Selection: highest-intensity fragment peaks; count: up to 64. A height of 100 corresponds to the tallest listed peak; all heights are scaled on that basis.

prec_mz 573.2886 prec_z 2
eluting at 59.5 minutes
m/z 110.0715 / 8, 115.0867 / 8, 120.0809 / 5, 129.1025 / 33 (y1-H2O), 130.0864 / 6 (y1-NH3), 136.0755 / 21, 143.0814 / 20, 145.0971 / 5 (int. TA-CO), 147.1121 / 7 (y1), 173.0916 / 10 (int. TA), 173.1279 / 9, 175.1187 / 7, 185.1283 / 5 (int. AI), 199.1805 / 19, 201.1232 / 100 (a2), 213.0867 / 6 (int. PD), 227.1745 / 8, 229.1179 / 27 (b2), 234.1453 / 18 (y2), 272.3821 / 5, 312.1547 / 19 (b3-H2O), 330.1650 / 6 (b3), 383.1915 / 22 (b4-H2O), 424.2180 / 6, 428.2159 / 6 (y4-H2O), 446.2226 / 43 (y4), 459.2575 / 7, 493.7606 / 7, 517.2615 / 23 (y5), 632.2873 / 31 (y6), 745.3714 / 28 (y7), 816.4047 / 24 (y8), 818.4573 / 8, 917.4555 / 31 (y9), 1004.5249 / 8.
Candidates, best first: {"DITAIDAPDSK": 0.99}
Theoretical neutral mass: 1144.5612 Da
Mass error: +1.3 ppm
Bonds covered: 8 of 10
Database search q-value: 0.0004
Neutral mass: 1144.563 Da

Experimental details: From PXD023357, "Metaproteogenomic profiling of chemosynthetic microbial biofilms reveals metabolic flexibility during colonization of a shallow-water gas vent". Recorded for this sample: organism: microbial mat metagenome (Epsilon- and Gammaproteobacteria); material: filamentous microbial biofilm; setting: shallow-water marine gas vent, about 3 m depth; extract: total protein, Laemmli buffer and urea, in-gel trypsin digest; method: label-free nanoLC-MS/MS, C18, Q Exactive HF, data-dependent acquisition. Proteins were proteolysed with trypsin.